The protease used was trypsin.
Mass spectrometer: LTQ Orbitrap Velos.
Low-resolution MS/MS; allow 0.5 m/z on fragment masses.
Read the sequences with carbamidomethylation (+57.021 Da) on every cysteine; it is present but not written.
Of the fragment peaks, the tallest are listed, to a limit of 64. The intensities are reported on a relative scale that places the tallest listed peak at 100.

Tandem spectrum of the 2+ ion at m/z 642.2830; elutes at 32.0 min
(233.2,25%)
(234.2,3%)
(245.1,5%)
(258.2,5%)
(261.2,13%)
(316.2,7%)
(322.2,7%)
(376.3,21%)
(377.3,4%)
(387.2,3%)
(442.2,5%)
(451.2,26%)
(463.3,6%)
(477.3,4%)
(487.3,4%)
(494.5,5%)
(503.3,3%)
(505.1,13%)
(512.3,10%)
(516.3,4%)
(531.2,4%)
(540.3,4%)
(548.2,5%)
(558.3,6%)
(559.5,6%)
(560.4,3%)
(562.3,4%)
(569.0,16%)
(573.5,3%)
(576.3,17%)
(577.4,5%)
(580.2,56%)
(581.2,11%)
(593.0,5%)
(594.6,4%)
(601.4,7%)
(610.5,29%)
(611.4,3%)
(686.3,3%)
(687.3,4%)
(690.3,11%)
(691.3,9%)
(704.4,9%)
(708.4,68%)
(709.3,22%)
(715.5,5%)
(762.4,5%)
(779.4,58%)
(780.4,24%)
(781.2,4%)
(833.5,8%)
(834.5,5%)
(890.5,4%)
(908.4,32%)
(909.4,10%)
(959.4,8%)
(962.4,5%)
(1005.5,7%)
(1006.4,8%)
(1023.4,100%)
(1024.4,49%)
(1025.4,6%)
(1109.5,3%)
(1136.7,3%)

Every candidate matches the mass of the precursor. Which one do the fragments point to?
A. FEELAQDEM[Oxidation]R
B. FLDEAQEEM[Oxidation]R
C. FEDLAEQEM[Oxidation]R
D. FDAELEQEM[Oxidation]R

The answer is B. Series b and y, matched ions: 7 for A, 18 for B, 11 for C and 10 for D.

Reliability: 99%
Assigned peaks: [(322.2, "y2 +M[Oxidation]R"), (451.2, "y3 +E"), (580.2, "y4 +E"), (708.4, "y5 +Q"), (779.4, "y6 +A"), (908.4, "y7 +E"), (1023.4, "y8 +D"), (512.3, "y8++"), (1136.7, "y9 +L"), (569.0, "y9++"), (261.2, "b2 +FL"), (376.3, "b3 +D"), (505.1, "b4 +E"), (576.3, "b5 +A"), (704.4, "b6 +Q"), (833.5, "b7 +E"), (962.4, "b8 +E"), (1109.5, "b9 +M[Oxidation]"), (562.3, "y4-H2O"), (690.3, "y5-H2O"), (762.4, "y6-NH3"), (890.5, "y7-H2O"), (1005.5, "y8-H2O"), (1006.4, "y8-NH3"), (487.3, "b4-H2O"), (558.3, "b5-H2O"), (686.3, "b6-H2O"), (687.3, "b6-NH3"), (233.2, "a2"), (477.3, "a4"), (377.3, "b3 13C"), (577.4, "b5 13C"), (581.2, "y4 13C"), (709.3, "y5 13C"), (780.4, "y6 13C"), (834.5, "b7 13C"), (909.4, "y7 13C"), (1024.4, "y8 13C")]